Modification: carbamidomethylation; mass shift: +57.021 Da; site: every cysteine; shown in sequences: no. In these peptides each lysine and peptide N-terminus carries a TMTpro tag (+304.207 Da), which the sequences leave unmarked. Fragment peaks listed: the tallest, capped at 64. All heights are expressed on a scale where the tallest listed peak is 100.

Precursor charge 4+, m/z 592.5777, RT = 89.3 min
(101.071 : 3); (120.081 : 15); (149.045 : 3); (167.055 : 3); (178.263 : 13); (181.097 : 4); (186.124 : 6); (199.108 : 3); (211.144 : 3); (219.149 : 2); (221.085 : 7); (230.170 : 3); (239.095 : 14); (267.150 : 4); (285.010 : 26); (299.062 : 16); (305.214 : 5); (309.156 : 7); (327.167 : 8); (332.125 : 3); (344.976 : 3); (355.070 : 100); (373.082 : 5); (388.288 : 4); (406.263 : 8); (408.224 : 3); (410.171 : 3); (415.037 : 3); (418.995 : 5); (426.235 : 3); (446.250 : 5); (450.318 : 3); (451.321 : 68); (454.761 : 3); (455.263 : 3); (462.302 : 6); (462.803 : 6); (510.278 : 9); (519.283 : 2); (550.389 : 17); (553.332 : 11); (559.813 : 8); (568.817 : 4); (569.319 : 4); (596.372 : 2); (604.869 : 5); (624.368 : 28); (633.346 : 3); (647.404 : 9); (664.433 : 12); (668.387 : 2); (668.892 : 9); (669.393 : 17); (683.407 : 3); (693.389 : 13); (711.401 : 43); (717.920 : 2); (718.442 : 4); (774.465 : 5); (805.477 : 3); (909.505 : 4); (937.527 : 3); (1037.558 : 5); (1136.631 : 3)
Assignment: TFASPTQVFFDSANVK
ID confidence: almost certain
Modifications: only the fixed ones | Precursor mass error: +2.1 ppm | Backbone bonds with an ion: 11 of 15 | Protein match: ATP synthase F(1) complex subunit delta, mitochondrial (Atp5f1d, Q9D3D9) | Protein's organism: Mus musculus | Measured neutral mass: 2366.282 Da | Termini: one end was not made by the enzyme | Residues the ladder does not order: P5-T6, D11-A13
Annotation: 451.321 = y1, 550.389 = y2, 664.433 = y3, 937.527 = y6, 406.263 = b1, 553.332 = b2, 624.368 = b3, 711.401 = b4, 909.505 = b6, 1037.558 = b7, 1136.631 = b8, 647.404 = y3-NH3, 718.442 = y4-NH3, 805.477 = y5-NH3, 693.389 = b4-H2O, 596.372 = a3, 683.407 = a4, 181.097 = internal-PT-H2O, 199.108 = internal-PT, 309.156 = internal-PTQ-H2O, 327.167 = internal-PTQ, 410.171 = internal-FFD, 426.235 = internal-PTQV, 101.071 = immonium Q, 120.081 = immonium F, 305.214 = cleaved tag

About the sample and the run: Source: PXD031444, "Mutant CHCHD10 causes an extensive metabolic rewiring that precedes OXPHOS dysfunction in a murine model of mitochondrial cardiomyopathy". Sample organism: Mus musculus. Sample conditions: material: heart. Protease: trypsin. Tandem mass spectra were obtained on Orbitrap Fusion Lumos by means of HCD fragmentation.